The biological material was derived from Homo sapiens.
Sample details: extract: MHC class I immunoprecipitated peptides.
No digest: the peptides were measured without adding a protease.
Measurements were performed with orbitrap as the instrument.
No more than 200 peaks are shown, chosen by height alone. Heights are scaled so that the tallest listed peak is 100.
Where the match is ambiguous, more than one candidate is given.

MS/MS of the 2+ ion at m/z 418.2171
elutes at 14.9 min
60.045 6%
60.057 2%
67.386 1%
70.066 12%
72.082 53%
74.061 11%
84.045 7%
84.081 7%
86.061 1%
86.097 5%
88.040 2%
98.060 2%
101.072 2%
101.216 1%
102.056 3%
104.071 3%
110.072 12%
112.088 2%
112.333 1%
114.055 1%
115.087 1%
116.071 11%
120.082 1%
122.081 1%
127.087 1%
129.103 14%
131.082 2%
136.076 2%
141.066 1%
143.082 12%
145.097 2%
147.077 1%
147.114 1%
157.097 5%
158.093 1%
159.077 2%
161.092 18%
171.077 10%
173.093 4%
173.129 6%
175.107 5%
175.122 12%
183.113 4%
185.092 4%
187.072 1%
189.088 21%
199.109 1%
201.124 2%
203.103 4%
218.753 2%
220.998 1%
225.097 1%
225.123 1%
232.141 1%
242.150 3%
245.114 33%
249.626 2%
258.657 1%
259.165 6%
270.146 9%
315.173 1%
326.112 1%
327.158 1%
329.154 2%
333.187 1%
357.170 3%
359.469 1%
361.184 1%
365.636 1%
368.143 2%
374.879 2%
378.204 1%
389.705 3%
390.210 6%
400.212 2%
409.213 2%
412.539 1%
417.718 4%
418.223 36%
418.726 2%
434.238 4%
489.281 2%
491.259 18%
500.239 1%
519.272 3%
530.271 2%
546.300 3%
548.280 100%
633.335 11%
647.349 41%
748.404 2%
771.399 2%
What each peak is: 175.122 y1, 434.238 y4, 491.259 y5, 548.280 y6, 647.349 y7, 748.404 y8, 189.088 b2, 158.093 y1-NH3, 530.271 y6-H2O, 315.173 y7-H2O++, 171.077 b2-H2O, 270.146 b3-H2O, 60.045 a1, 161.092 a2, 409.213 p-H2O++, 129.103 internal-VG-CO, 131.082 internal-GT-CO, 141.066 internal-GT-H2O, 157.097 internal-VG, 159.077 internal-GT, 173.129 internal-TV-CO, 175.107 internal-TT-CO, 183.113 internal-TV-H2O, 185.092 internal-TT-H2O, 201.124 internal-TV, 203.103 internal-TT, 72.082 imm(V), 74.061 imm(T), 112.088 imm(R-NH3)
Likeliest peptide: STVGGGTTR - firm
Molecular formula: C32H58N12O14 | Monoisotopic mass: 834.4195 Da | Mass error: +0.1 ppm | Matched intensity: 60% | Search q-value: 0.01 | Taxon: Homo sapiens